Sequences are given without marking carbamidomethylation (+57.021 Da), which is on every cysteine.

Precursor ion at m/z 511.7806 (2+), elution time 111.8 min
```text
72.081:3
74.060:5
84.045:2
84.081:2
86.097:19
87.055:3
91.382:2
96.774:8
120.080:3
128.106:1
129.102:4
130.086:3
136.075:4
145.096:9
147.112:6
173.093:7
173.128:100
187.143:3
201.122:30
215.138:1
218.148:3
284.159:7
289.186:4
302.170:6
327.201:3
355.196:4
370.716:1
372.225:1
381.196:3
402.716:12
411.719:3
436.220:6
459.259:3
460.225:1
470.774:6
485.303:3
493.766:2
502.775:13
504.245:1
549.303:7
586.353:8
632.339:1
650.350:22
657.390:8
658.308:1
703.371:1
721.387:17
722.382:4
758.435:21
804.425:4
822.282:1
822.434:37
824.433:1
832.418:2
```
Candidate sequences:
1) SLTATLM[Oxidation]AAK	secure
Chemical formula: C43H79N11O15S
Error: -1.1 ppm
Matched intensity: 87%
Bonds covered: 8 of 9
Precursor neutral mass: 1021.547 Da
Cleavage: one end was not made by the enzyme
Order taken from the database: S1-L2
Marked peaks: 173.128 is a2 | 822.434 is y8 | 201.122 is b2 | 650.350 is y6 | 758.435 is y8-CH4SO | 86.097 is imm L/I | 721.387 is y7 | 502.775 is precursor-H2O^2 | 402.716 is y8-H2O^2 | 145.096 is int TA-CO | 657.390 is y7-CH4SO | 586.353 is y6-CH4SO | 549.303 is y5 | 284.159 is b3-H2O | 173.093 is int TA | 302.170 is b3 | 147.112 is y1 | 436.220 is y4 | 74.060 is imm T | 289.186 is y3 | 804.425 is y8-H2O | 355.196 is b4-H2O | 129.102 is y1-H2O | 459.259 is y9-H2O^2 | 411.719 is y8^2 | 485.303 is y5-CH4SO | 218.148 is y2 | 130.086 is y1-NH3 | 187.143 is int LT-CO | 84.081 is imm K-NH3 | 632.339 is y6-H2O | 703.371 is y7-H2O | 215.138 is int LT | 372.225 is y4-CH4SO

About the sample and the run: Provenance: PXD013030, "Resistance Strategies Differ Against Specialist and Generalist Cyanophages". Sample conditions: organism: Synechococcus; treatment: cyanophage infection. Proteins were proteolysed with trypsin. The peptide ions were fragmented by HCD; the mass spectrometer was Q Exactive.